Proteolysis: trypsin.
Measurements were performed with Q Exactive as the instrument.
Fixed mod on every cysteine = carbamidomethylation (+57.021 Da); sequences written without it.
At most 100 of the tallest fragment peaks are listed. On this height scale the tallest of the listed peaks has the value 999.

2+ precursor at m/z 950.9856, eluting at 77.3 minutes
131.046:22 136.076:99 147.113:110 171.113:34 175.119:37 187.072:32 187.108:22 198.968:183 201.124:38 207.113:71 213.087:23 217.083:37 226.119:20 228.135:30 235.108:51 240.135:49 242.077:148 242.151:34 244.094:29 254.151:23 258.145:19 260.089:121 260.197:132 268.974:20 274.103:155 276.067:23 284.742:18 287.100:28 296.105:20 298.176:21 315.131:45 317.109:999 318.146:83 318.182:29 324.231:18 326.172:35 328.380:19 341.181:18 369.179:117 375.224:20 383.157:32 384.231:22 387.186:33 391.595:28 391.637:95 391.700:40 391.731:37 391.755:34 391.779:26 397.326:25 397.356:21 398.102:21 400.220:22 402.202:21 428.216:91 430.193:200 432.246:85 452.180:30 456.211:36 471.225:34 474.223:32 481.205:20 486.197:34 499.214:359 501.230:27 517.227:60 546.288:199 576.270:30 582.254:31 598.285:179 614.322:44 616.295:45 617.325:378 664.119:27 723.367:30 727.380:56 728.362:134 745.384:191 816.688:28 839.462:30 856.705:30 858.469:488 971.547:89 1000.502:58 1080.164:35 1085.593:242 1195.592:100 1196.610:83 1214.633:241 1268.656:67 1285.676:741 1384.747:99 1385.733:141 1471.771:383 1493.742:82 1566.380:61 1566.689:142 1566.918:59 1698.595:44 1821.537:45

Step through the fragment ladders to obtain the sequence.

The precursor at m/z 950.9856, charge 2+, has a neutral mass of 1899.957 Da.

For the y series, read from the C-terminus and start from water plus a proton (19.018):
y1 147.113: +128.095 = K
y2 260.197: +113.084 = L/I
y3 375.224: +115.027 = D
y4 432.246: +57.022 = G
y5 546.288: +114.042 = N
y6 617.325: +71.037 = A
y7 745.384: +128.059 = Q
y8 858.469: +113.085 = L/I
y9 971.547: +113.078 = L/I
y10 1085.593: +114.046 = N
y11 1214.633: +129.040 = E
y12 1285.676: +71.043 = A
y13 1384.747: +99.071 = V
y14 1471.771: +87.024 = S
From: last y ion; to: whole peptide (MH+); difference: 429.19 = a stretch that the mass alone does not identify

We read the b series from the N-terminus, starting from a proton (1.007):
b1 131.046: +130.039 = S with the terminal +43.01
b2 260.089: +129.043 = E
b3 317.109: +57.020 = G
b4 430.193: +113.084 = L/I
b5 517.227: +87.034 = S
b6 616.295: +99.068 = V

Peptide match [+43.0058]-SEGLSVAENILQANGDIK; calc. mass 1899.954 Da. The masses do not tell L from I, so that choice is not read from the ladders.

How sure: fairly high, 90%
Explained peaks: y1 at 147.113, y2 at 260.197, y3 at 375.224, y4 at 432.246, y5 at 546.288, y6 at 617.325, y7 at 745.384, y8 at 858.469, y9 at 971.547, y10 at 1085.593, y11 at 1214.633, y12 at 1285.676, y13 at 1384.747, y14 at 1471.771, b1 at 131.046, b2 at 260.089, b3 at 317.109, b4 at 430.193, b5 at 517.227, b6 at 616.295, y7-H2O at 727.380, y7-NH3 at 728.362, y12-NH3 at 1268.656, b2-H2O at 242.077, b5-H2O at 499.214, b6-H2O at 598.285, internal-GL at 171.113, internal-EG at 187.072, internal-SV at 187.108, internal-LS at 201.124, internal-NI at 228.135, internal-GLS-H2O at 240.135, internal-LQ at 242.151, internal-EN at 244.094, internal-GLS at 258.145, internal-NGD at 287.100, internal-AEN at 315.131, internal-EGLS at 387.186, internal-AENI at 428.216